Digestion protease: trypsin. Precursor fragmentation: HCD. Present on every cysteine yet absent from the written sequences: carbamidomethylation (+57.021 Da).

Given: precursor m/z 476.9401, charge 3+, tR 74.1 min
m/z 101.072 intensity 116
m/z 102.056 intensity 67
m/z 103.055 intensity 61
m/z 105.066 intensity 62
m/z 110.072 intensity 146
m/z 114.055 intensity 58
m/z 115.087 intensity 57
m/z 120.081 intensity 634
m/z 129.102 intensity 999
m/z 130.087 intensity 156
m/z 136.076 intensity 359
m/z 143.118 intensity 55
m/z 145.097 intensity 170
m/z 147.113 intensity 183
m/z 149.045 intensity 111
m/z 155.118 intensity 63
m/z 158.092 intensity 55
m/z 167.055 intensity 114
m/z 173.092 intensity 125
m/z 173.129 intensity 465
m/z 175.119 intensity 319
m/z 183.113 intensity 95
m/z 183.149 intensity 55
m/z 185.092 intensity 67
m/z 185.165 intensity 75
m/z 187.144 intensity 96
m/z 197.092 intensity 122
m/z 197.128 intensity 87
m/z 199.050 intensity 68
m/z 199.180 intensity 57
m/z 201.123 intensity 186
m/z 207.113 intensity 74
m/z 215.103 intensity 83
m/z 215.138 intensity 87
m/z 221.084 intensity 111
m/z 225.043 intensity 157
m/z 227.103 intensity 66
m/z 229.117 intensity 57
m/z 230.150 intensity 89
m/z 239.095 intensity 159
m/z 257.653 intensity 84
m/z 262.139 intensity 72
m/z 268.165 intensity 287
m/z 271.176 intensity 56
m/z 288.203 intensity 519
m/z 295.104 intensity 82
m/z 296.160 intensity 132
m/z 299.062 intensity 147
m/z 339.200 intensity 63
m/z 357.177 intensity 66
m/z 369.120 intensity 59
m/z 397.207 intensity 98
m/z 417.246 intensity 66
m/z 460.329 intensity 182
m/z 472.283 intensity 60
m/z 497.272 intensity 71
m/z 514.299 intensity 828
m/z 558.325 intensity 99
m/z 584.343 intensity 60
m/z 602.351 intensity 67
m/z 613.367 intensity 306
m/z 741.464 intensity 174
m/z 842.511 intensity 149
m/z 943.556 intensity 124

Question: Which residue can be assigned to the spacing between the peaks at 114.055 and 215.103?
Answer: With a residue mass of 101.048, threonine (T) matches the gap of 101.048.

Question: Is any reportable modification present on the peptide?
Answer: Yes, acetylation on the N-terminus.

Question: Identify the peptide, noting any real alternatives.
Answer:
1) (ac)-ATVTATTKVPEIR 99%

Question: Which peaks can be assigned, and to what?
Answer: 102.056 = imm. E, 114.055 = b1, 158.092 = y1-NH3, 175.119 = y1, 197.092 = b2-H2O, 215.103 = b2, 257.653 = y4(2+), 271.176 = y2-NH3, 288.203 = y2, 296.160 = b3-H2O, 397.207 = b4-H2O, 417.246 = y3, 472.283 = y8(2+), 497.272 = y4-NH3, 514.299 = y4, 558.325 = y10(2+), 613.367 = y5, 741.464 = y6, 842.511 = y7, 943.556 = y8

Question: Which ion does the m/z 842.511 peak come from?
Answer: The identity of the m/z 842.511 peak is y7: the last 7 residues (TKVPEIR), charge 1+.